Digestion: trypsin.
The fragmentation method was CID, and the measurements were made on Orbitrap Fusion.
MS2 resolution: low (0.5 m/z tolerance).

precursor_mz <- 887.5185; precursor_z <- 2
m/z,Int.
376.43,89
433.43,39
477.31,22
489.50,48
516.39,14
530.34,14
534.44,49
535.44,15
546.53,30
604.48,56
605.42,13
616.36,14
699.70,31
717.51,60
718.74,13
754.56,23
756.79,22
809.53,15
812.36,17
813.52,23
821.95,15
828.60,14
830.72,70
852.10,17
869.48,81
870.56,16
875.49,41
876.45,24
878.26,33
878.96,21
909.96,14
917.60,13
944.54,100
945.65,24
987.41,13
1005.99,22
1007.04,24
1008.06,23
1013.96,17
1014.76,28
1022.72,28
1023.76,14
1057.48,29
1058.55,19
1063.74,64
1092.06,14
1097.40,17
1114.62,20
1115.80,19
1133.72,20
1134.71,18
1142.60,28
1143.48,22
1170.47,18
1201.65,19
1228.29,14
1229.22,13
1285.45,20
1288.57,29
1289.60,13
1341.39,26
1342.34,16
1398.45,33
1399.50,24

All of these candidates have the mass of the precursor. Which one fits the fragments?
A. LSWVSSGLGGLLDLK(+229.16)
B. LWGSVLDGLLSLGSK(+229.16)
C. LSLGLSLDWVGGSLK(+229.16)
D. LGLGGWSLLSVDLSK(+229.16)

Candidate A, LSWVSSGLGGLLDLK(+229.16). Match counts for b and y ions: 13 for A, 5 for B, 5 for C and 4 for D.

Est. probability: 99%
Explained peaks: y1 (376.43) | y2 (489.50) | y3 (604.48) | y3 13C (605.42) | y4 (717.51) | y5 (830.72) | b9-H2O (869.48) | b9-H2O 13C (870.56) | precursor-H2O++ (878.26) | y7 or b10 (944.54) | b11 (1057.48) | b11 13C (1058.55) | y9 (1114.62) | y10 (1201.65)